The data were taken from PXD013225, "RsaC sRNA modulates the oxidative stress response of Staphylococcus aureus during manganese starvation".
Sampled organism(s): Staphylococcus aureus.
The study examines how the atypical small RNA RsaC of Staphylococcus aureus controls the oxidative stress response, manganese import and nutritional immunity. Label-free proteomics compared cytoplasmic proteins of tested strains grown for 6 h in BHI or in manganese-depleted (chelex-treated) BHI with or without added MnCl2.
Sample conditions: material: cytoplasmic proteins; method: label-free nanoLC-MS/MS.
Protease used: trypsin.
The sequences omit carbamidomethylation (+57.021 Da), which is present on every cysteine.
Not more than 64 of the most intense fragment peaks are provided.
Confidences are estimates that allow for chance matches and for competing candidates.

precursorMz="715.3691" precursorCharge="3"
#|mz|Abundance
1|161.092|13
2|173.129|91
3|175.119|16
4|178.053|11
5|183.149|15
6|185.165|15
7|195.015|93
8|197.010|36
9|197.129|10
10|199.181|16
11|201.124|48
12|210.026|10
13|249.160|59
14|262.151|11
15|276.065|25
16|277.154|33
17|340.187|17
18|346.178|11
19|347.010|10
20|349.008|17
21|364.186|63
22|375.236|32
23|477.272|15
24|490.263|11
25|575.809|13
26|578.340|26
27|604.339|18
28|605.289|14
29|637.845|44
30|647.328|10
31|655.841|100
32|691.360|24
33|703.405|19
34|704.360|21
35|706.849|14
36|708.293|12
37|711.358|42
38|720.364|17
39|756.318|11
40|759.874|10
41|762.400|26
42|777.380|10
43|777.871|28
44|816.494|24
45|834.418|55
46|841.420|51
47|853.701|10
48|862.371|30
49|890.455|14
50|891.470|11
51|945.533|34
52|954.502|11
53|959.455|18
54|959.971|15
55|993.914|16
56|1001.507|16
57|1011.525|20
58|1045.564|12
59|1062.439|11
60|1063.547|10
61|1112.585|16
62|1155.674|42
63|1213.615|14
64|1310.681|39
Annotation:
  175.119 y1
  262.151 y2
  375.236 y3
  490.263 y4
  605.289 y5
  704.360 y6
  841.420 y7
  954.502 y8
  1011.525 y9
  1112.585 y10
  1213.615 y11
  1310.681 y12
  655.841 y12^2
  720.364 y13^2
  777.871 y14^2
  201.124 b2
  364.186 b3
  477.272 b4
  834.418 b7
  647.328 y12-17^2
  711.358 y13-18^2
  346.178 b3-18
  173.129 a2
  249.160 internal-IY-28
  277.154 internal-IY
Putative peptide: SIYILDEPTTGLHVDDISR (prob. 99%)
Modified residues: none; Intensity explained: 52%; Cleavages seen: 17 of 18; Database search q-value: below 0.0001; Precursor neutral mass: 2143.085 Da; Residues the ladder does not order: S1-I2